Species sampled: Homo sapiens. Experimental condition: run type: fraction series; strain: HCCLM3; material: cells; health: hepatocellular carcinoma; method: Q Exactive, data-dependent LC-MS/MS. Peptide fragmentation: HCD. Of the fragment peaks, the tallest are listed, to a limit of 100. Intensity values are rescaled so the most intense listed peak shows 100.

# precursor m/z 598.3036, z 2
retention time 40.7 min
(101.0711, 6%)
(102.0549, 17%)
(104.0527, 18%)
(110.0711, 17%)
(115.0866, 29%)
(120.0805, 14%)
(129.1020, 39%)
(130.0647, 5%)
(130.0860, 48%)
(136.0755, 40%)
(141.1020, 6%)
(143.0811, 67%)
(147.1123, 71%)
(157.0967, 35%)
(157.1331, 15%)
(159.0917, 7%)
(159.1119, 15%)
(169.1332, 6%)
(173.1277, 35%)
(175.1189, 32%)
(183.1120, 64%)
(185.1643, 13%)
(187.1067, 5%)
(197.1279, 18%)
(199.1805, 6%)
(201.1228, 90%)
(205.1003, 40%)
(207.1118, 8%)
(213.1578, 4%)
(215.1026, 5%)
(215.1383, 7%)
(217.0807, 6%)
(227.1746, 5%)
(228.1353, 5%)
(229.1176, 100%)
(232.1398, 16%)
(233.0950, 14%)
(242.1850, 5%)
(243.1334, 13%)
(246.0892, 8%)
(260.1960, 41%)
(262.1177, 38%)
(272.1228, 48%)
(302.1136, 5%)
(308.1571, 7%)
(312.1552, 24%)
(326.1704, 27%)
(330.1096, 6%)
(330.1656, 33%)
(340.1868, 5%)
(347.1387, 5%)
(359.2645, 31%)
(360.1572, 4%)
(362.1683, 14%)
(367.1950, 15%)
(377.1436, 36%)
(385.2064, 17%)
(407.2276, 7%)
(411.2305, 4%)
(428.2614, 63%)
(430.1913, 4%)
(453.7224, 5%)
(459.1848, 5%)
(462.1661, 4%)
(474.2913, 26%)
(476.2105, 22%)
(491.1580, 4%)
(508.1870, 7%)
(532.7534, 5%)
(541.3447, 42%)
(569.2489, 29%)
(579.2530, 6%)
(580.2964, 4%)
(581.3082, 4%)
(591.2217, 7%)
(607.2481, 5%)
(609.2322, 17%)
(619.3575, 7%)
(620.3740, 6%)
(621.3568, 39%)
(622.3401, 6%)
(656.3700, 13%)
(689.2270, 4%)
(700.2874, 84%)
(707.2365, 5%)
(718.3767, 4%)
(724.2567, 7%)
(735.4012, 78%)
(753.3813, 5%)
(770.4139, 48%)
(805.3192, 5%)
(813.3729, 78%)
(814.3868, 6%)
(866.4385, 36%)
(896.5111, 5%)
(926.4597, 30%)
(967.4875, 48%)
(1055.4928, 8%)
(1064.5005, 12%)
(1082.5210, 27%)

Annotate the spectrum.
147.1123 (y1+ +K), 260.1960 (y2+ +I), 359.2645 (y3+ +V), 474.2913 (y4+ +D), 621.3568 (y5+ +F), 735.4012 (y6+ +N), 866.4385 (y7+ +M), 967.4875 (y8+ +T), 1082.5210 (y9+ +D), 229.1176 (b2+ +LD), 330.1656 (b3+ +T), 129.1020 (y1-H2O+), 130.0860 (y1-NH3+), 242.1850 (y2-H2O+), 718.3767 (y6-NH3+), 1064.5005 (y9-H2O+), 532.7534 (y9-H2O++), 312.1552 (b3-H2O+), 201.1228 (a2+), 347.1387 (internal-TMN), 362.1683 (internal-FDV), 377.1436 (internal-NFD), 462.1661 (internal-DTMN), 476.2105 (internal-NFDV), 508.1870 (internal-MNFD), 104.0527 (M immonium), 120.0805 (F immonium)

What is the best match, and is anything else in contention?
{"LDTMNFDVIK": "firm, 99%"}

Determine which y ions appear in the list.
y1, y2, y3, y4, y5, y6, y7, y8 and y9.

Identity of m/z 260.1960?
m/z 260.1960, ion y2+, the last 2 residues (IK), charge 1+.